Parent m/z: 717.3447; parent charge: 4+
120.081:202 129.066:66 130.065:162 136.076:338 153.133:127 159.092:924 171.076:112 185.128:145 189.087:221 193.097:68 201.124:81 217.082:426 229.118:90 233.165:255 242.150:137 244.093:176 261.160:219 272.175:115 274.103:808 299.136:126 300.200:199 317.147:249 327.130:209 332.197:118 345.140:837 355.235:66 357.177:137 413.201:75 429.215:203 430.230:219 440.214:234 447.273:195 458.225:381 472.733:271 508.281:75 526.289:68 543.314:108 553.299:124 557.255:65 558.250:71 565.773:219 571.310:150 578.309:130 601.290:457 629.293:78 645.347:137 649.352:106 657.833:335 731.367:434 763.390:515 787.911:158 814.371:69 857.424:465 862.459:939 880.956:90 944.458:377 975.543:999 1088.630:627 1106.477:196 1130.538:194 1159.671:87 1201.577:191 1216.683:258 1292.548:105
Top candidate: LDSQNAQGYEWIFIAWSPDHSHVR[+10.0083]
P(correct): 99%
Lower-ranked matches: none close
PTMs: a heavy SILAC label on R24
Backbone bonds with an ion: 14 of 23
Protein's organism: Homo sapiens
Precursor neutral mass: 2865.350 Da
Residues the ladder does not order: L1-D2, S3-N5, Q7-G8, Y9-E10, P18-D19, H20-V23
Identified fragments:
| m/z | ion |
|---|---|
| 120.081 | F immonium |
| 136.076 | Y immonium |
| 159.092 | W immonium |
| 185.128 | y1 |
| 201.124 | a2 |
| 229.118 | b2 |
| 332.197 | FIA internal |
| 429.215 | y7++ |
| 472.733 | y8++ |
| 557.255 | y9-NH3++ |
| 558.250 | b5 |
| 565.773 | y9++ |
| 601.290 | y10++ |
| 629.293 | b6 |
| 645.347 | y5 |
| 657.833 | y11++ |
| 731.367 | y12++ |
| 787.911 | y13++ |
| 814.371 | b8 |
| 857.424 | y7 |
| 880.956 | y14++ |
| 944.458 | y8 |
| 1106.477 | b10 |
| 1130.538 | y9 |
| 1201.577 | y10 |
| 1292.548 | b11 |

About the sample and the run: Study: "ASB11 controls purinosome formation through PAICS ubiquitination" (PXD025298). Sample: Homo sapiens. SILAC-labelled (Arg10/Lys6 vs light) human kidney cells treated with 1 mM MG132 for 16 h; urea lysis, Lys-C/trypsin digestion, anti-K-ε-GG ubiquitin remnant enrichment, nanoLC-MS/MS on Orbitrap Elite. Recorded for this sample: material: kidney cells; treatment: proteasome inhibitor MG132; dose: 1 mM; time: 16 hours; medium: SILAC DMEM with 10% dialyzed fetal bovine serum; extract: K-ε-GG ubiquitin remnant peptide enrichment; method: SILAC (heavy Arg10/Lys6 vs light), Orbitrap Elite; silac mix: ASB11 overexpression (heavy) vs empty vector (light). The protease here was trypsin. Spectra were acquired by HCD fragmentation.